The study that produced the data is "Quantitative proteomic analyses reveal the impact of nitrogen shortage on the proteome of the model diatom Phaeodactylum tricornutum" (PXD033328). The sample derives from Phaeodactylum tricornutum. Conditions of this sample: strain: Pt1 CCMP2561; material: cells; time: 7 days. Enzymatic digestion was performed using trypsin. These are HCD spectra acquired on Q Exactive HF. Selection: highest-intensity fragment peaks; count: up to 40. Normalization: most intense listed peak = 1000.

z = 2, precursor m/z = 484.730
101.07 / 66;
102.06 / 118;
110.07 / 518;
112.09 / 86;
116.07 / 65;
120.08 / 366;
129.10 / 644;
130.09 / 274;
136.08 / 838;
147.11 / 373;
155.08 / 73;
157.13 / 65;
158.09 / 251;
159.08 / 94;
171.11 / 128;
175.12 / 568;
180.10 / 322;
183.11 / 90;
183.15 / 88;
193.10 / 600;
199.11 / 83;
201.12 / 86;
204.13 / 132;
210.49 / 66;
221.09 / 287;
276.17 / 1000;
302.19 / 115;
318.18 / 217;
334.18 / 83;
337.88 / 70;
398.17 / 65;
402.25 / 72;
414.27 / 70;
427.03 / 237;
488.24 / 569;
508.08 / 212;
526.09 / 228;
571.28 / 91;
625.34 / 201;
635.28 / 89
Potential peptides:
1. GYLM(ox)PDTR | very high, 98%
Modified residues: oxidation on M4
Elemental formula: C41H65N11O14S
Explained intensity: 46%
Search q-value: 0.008
Species: Phaeodactylum tricornutum
Neutral mass: 967.445 Da
Residues the ladder does not order: G1-Y2, P5-D6
Assignments:
112.09	imm. R-NH3
136.08	imm. Y
158.09	y1-NH3
175.12	y1
193.10	a2
221.09	b2
276.17	y2
334.18	b3
488.24	y4
571.28	y5-CH4SO
635.28	y5